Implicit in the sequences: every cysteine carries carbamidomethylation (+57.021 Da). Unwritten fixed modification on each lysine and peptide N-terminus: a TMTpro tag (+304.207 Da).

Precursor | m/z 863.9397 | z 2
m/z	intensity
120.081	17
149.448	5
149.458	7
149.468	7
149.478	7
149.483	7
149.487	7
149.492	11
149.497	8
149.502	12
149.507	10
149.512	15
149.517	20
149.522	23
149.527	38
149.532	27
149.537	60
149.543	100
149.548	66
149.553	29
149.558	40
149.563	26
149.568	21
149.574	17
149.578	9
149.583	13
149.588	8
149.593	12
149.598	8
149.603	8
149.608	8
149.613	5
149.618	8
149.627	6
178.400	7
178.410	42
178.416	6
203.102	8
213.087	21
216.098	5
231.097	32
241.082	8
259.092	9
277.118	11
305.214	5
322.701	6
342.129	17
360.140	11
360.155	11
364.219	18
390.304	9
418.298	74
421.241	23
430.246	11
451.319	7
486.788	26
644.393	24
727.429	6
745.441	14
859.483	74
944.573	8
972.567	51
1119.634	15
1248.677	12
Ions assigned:
b1 +L	418.298
b3 +PE	644.393
b4 +T	745.441
b5 +N	859.483
b6 +L	972.567
b7 +F	1119.634
b8 +E	1248.677
y2-H2O	231.097
y3-H2O	360.140
b4-H2O	727.429
a1	390.304
a6	944.573
imm F	120.081
cleaved tag	305.214
Plausible peptides:
* LPETNLFETEET - 0.99
Modified residues: only the fixed ones; Precursor mass error: +0.9 ppm; Share of listed intensity explained: 29%; Bonds covered: 7 of 11; Protein: Lysine--tRNA ligase (KARS1, Q15046); Organism: Homo sapiens; Peptide ends: one end was not made by the enzyme; Order not fixed by the main ion series: P2-E3, T9-T12

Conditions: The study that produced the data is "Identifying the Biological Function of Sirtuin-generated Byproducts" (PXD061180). Organism of origin: Homo sapiens. Sample details: strain: HCT116; material: cell lysate; extract: soluble fraction after 48-58 °C heat gradient; multiplexed treatments: water control, O-acetyl-ADP-ribose, ADP-ribose, nicotinamide, NAD, AMP (1 mM each). Digestion enzyme: trypsin. The measurements used Orbitrap Fusion Lumos as the mass spectrometer and HCD for fragmentation.